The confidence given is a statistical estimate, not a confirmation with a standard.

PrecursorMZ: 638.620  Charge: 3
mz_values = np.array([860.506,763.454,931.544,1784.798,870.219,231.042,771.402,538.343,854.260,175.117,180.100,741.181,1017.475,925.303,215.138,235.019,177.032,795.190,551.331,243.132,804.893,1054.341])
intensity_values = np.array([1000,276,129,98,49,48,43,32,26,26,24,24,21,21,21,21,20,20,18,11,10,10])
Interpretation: C(+305.07)SDSDGLAPPQHLIR
Confidence in the match: weak, 55%
Other candidates: another sequence or form [weak, 45%]
Measured neutral mass: 1912.838 Da
Labelled peaks:
m/z 175.117: y1
m/z 538.343: y4
m/z 551.331: y10^2+
m/z 763.454: y6
m/z 795.190: b5-H2O
m/z 860.506: y7
m/z 870.219: b6
m/z 931.544: y8
m/z 1054.341: b8

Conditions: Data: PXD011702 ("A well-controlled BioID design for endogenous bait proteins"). The biological source of the sample is Homo sapiens. Recorded for this sample: strain: HCT116; material: cells; treatment: doxorubicin and biotin; dose: doxorubicin 1 µM; biotin 50 µM; time: 24 h; medium: McCoy's 5A with dialyzed FBS; extract: streptavidin enrichment of biotinylated proteins. Digested with trypsin. The instrument in this experiment was Q Exactive. Where isotope peaks gave a fragment's charge, it was converted to its singly charged m/z.